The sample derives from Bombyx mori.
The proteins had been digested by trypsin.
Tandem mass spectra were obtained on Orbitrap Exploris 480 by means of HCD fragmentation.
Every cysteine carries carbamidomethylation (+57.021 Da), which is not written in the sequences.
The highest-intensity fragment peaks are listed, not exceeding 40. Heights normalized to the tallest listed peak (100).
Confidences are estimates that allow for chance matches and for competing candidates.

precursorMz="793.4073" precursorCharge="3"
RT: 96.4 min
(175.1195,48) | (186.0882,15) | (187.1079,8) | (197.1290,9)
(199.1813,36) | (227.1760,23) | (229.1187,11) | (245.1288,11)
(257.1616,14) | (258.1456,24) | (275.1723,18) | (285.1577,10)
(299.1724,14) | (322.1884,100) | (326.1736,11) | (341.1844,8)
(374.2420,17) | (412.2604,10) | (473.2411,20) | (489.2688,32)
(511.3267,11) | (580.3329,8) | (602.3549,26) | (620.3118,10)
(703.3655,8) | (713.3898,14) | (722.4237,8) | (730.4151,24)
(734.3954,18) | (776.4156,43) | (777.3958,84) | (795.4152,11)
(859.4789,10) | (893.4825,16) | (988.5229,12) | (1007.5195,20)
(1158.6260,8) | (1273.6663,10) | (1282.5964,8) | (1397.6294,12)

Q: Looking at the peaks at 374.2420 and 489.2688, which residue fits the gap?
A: The distance between the peaks is 115.0268, which fits the residue mass of aspartate (D), 115.0269.

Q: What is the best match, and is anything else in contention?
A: LLGQVSVTALDNCNYQLDVQK (prob. 0.99)

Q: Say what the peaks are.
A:
ion	m/z
a2	199.1813
y4	489.2688
y5	602.3549
y2-17	258.1456
y6	730.4151
b2	227.1760
y8	1007.5195
y2	275.1723
y3	374.2420
y7	893.4825
y2-18	257.1616
y6-17	713.3898
internal-LGQ	299.1724
b5	511.3267
b4	412.2604
internal-GQV	285.1577